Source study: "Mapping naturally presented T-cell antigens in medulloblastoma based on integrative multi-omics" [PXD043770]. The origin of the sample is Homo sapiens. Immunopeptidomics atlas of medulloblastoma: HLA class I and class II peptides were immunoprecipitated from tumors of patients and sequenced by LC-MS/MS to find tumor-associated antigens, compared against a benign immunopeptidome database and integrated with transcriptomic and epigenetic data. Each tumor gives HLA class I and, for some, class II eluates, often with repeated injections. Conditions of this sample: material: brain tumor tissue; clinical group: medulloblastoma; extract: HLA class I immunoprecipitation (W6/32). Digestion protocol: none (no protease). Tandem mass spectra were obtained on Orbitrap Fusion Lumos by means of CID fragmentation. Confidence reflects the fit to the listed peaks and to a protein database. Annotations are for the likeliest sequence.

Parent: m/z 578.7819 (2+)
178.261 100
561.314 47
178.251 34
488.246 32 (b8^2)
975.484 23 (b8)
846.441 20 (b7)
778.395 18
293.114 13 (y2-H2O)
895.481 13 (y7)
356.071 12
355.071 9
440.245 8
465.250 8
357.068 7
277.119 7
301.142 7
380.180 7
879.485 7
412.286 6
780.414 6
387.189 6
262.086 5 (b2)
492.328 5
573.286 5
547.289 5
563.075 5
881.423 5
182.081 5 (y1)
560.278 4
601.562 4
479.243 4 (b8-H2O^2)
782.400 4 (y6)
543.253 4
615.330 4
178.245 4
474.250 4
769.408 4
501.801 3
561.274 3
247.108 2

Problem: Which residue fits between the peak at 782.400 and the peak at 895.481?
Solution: Measured gap 113.081 versus residue mass 113.084: a match to leucine or isoleucine (L/I).

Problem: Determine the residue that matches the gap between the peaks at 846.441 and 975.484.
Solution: Measured gap 129.043 versus residue mass 129.043: a match to glutamate (E).

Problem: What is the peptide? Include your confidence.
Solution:
- NM[Oxidation]LKETLEY | high, 99%